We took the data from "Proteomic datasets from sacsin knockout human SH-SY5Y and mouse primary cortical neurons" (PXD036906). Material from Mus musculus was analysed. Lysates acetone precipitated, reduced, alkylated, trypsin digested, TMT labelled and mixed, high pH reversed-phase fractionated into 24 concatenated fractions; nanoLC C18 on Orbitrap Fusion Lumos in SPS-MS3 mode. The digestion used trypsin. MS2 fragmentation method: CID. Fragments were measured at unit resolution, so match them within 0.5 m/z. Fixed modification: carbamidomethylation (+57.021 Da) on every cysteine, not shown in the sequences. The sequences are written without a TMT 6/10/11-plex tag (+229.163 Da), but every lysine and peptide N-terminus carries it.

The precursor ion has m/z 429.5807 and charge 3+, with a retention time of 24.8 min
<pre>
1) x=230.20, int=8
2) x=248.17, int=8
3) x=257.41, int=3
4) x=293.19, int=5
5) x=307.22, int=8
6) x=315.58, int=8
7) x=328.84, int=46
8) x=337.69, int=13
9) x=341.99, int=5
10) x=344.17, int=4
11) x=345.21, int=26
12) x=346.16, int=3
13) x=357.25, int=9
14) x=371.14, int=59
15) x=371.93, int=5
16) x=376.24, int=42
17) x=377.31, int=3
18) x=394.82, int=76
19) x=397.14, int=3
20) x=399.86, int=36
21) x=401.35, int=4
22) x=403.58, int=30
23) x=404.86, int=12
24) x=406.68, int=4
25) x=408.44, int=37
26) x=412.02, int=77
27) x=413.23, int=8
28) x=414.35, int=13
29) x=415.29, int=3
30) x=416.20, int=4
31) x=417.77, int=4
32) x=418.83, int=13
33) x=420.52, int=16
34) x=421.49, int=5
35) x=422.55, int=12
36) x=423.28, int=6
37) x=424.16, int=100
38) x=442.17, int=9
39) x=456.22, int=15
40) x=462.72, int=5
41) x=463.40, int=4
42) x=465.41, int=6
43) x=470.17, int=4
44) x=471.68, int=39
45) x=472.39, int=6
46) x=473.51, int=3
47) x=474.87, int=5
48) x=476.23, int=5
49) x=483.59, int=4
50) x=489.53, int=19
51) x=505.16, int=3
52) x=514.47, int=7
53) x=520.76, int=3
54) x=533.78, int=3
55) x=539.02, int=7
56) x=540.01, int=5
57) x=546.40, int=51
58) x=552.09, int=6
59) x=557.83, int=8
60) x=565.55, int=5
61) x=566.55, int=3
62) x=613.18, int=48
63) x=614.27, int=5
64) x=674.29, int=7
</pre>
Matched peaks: y1 +K 376.24; y3 +GL 546.40; y4²⁺ +Q 337.69; y6²⁺ +MH 471.68; b1 +D 345.21; b2 +M 476.23; b3 +H 613.18; b3²⁺ 307.22; b4²⁺ +Q 371.14; b5²⁺ +G 399.86; b6²⁺ +L 456.22; y1 13C 377.31; b3 13C 614.27
Sequences that fit:
1. DMHQGLK, probability 99%
Elemental formula: C50[13C]8H97N13[15N]2O15S | Precursor error: -1.2 ppm | Matched intensity: 35% | Bond coverage: 6 of 6 | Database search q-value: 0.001 | Protein match: Transmembrane and coiled-coil domains protein 1 (Tmcc1, Q69ZZ6) | Neutral mass: 1285.720 Da | Stretches of unproven order: none